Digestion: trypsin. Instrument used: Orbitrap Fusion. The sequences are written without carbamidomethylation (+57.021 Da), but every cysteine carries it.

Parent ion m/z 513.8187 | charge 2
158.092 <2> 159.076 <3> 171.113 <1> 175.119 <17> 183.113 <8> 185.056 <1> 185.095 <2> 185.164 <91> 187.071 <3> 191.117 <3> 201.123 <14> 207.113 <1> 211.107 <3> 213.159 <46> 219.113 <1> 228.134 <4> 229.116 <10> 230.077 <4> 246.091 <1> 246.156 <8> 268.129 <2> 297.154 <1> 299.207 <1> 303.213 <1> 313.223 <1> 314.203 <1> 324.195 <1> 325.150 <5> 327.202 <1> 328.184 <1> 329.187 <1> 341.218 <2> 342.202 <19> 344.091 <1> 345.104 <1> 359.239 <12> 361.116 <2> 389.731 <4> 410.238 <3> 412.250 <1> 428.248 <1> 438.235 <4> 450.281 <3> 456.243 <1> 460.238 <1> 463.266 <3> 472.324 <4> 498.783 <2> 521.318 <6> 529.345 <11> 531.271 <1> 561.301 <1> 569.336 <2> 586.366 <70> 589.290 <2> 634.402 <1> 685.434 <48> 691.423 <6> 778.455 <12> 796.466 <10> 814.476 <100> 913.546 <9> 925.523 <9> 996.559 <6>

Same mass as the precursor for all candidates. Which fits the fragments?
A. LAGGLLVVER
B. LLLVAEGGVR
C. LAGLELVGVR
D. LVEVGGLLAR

(D)

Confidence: 0.99
Peak assignments: 158.092 (y1-17); 171.113 (GL internal); 175.119 (y1); 185.164 (a2); 201.123 (VE-28 internal); 211.107 (VE-18 internal); 213.159 (b2); 228.134 (GGL internal); 229.116 (VE internal); 246.156 (y2); 324.195 (b3-18); 327.202 (VGGL internal); 328.184 (VEV internal); 341.218 (GGLL internal); 342.202 (b3); 359.239 (y3); 472.324 (y4); 529.345 (y5); 569.336 (y6-17); 586.366 (y6); 685.434 (y7); 796.466 (y8-18); 814.476 (y8); 913.546 (y9)